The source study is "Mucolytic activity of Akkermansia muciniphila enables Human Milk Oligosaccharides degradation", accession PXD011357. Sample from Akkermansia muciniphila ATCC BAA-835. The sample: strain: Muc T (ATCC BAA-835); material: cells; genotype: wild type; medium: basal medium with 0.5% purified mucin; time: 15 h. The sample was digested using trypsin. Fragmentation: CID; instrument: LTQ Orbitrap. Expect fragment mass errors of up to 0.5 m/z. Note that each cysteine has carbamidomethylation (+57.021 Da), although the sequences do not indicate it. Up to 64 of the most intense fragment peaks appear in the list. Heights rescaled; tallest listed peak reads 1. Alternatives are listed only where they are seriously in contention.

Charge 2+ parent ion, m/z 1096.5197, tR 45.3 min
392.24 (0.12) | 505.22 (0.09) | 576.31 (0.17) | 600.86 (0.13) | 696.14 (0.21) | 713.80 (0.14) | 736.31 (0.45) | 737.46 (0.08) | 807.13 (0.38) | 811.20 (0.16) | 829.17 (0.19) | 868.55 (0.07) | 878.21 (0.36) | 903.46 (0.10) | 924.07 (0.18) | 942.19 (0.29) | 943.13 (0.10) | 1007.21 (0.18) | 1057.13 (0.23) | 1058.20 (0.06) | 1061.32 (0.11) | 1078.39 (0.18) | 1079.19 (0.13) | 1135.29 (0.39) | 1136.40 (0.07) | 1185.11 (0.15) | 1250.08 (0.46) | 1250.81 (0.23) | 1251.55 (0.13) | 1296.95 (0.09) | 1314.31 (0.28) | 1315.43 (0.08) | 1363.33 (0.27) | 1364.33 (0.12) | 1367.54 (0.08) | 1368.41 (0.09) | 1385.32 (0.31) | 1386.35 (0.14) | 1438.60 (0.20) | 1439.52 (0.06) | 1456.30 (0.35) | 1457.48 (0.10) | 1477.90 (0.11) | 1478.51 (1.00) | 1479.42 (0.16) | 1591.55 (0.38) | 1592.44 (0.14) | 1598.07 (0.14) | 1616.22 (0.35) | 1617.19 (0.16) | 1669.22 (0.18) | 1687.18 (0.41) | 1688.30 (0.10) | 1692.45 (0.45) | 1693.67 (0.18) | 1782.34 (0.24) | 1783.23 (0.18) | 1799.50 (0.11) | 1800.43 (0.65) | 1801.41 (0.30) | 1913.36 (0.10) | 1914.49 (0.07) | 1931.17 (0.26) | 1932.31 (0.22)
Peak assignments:
mz,ion
505.22,y4
736.31,y6 +CA
807.13,y7 +A
878.21,y8 +A
1007.21,y9 +E
1135.29,y10 +Q
1250.08,y11 +D
1363.33,y12 +L
1478.51,y13 +D
1591.55,y14 +L
1692.45,y15 +T
903.46,y16++ +L
600.86,b6
829.17,b8 +LD
942.19,b9 +L
1057.13,b10 +D
1185.11,b11 +Q
1314.31,b12 +E
1385.32,b13 +A
1456.30,b14 +A
1616.22,b15 +C
1800.43,b17 +AL
696.14,b7-H2O
811.20,b8-H2O
924.07,b9-H2O
1368.41,b13-NH3
737.46,y6 13C
943.13,b9 13C
1058.20,b10 13C
1136.40,y10 13C
1315.43,b12 13C
1364.33,y12 13C
1386.35,b13 13C
1457.48,b14 13C
1479.42,y13 13C
1592.44,y14 13C
1617.19,b15 13C
1801.41,b17 13C
What it could be:
* AEDALTLDLDQEAACALMNK (99%)
Modified residues: only the fixed ones
Calculated mass: 2191.0137 Da
Precursor mass error: +5.1 ppm
Protein: Non-specific serine/threonine protein kinase (Amuc_1769, B2UMN1)